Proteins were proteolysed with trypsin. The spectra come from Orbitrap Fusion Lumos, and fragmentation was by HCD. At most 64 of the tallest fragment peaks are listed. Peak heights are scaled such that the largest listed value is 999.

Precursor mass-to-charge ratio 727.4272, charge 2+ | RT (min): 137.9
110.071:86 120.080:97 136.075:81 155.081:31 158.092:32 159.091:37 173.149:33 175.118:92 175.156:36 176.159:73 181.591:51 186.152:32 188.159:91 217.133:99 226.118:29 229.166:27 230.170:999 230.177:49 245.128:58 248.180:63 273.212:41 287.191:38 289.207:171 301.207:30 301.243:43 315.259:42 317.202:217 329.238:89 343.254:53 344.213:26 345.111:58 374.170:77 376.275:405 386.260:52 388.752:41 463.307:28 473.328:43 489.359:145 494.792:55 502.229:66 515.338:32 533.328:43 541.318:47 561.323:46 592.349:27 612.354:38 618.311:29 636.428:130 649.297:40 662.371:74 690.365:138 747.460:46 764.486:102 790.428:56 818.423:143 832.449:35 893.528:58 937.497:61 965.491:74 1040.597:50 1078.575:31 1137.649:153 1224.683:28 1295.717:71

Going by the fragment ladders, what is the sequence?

The precursor at m/z 727.4272, charge 2+, has a neutral mass of 1452.840 Da.

y series read C-terminus first; origin at water plus a proton (19.018):
y1 376.275: +357.257 = K(+229.16)
y2 489.359: +113.084 = L/I
y3 636.428: +147.069 = F
y4 764.486: +128.058 = Q
y5 893.528: +129.042 = E
y6 1040.597: +147.069 = F
y7 1137.649: +97.052 = P
Final y -> MH+: 316.20 = S with the terminal +229.16

b series, N-terminal residue first, counted from a proton (1.007):
b1 317.202: +316.195 = S with the terminal +229.16
b3 561.323: +244.121 = maybe F + P, or L/I + M; order not shown
b4 690.365: +129.042 = E
b5 818.423: +128.058 = Q
b6 965.491: +147.068 = F
b7 1078.575: +113.084 = L/I
Delta mass, final b ion to full peptide (MH+ minus water): 357.26 = K(+229.16)

The peptide matched here is [TMT6plex]-SPFEQFLK[TMT6plex]; its mass is calculated as 1452.838 Da. Telling L from I takes more than these masses.

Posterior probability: 99%
Peaks accounted for: 376.28 y1; 489.36 y2; 636.43 y3; 764.49 y4; 893.53 y5; 1040.60 y6; 1137.65 y7; 317.20 b1; 561.32 b3; 690.37 b4; 818.42 b5; 965.49 b6; 1078.58 b7; 747.46 y4-NH3; 289.21 a1; 386.26 a2; 533.33 a3; 662.37 a4; 790.43 a5; 937.50 a6; 374.17 internal PFE; 502.23 internal PFEQ; 649.30 internal PFEQF; 120.08 imm. F; 230.17 cleaved tag